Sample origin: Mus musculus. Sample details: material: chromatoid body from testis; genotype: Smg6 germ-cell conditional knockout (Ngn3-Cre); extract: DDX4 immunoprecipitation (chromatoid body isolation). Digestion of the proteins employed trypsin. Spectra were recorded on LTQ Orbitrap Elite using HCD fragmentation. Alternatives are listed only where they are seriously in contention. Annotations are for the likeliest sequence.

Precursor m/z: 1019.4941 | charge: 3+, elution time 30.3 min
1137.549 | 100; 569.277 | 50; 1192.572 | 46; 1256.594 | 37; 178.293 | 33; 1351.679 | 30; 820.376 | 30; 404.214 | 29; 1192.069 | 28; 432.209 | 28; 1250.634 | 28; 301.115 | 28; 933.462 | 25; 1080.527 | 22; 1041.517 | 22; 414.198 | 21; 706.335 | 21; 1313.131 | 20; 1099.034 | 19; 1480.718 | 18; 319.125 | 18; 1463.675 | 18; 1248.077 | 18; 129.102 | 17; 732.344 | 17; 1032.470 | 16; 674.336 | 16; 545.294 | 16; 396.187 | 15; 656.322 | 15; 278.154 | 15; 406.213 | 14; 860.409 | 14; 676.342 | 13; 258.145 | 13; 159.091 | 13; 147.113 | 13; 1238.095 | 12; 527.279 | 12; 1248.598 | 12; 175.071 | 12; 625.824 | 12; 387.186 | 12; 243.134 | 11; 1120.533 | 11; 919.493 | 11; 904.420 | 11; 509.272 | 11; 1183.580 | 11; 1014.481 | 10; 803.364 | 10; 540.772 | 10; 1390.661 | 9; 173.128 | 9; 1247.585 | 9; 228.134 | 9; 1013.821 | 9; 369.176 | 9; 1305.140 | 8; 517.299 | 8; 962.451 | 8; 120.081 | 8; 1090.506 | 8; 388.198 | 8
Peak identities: 120.081 immonium F, 129.102 y1-H2O, 147.113 y1, 159.091 immonium W, 175.071 b2, 228.134 int. LN, 243.134 int. LE, 258.145 int. SGL, 278.154 y2, 301.115 b4-H2O, 319.125 b4, 387.186 int. SDAL, 388.198 y3-H2O, 404.214 a5, 406.213 y3, 414.198 b5-H2O, 432.209 b5, 517.299 a6, 527.279 b6-H2O, 540.772 y8++, 545.294 b6, 569.277 y4, 625.824 y10++, 656.322 b7-H2O, 674.336 b7, 676.342 y11++, 706.335 y5, 732.344 b14++, 820.376 y6, 860.409 b8, 933.462 y7, 1013.821 precursor-NH3+++, 1041.517 y18++, 1080.527 y8, 1099.034 y19++, 1120.533 y9-NH3, 1137.549 y9, 1192.069 y20++, 1192.572 y20++ iso1, 1247.585 y21-H2O++, 1248.077 y21-NH3++, 1250.634 y10, 1256.594 y21++, 1313.131 y22++, 1351.679 y11, 1463.675 b14, 1480.718 y12
ID: SSSGLLEWDSKSDALETLGFLNHYQMK
Probability: 99%
Mods: none
Theoretical neutral mass: 3055.4597 Da
Explained intensity: 83%
Backbone bonds with an ion: 20 of 26
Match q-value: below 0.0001
From protein: Heterogeneous nuclear ribonucleoprotein L (Hnrnpl, Q8R081)
Measured neutral mass: 3055.460 Da
Residues the ladder does not order: S3-G4, S10-A14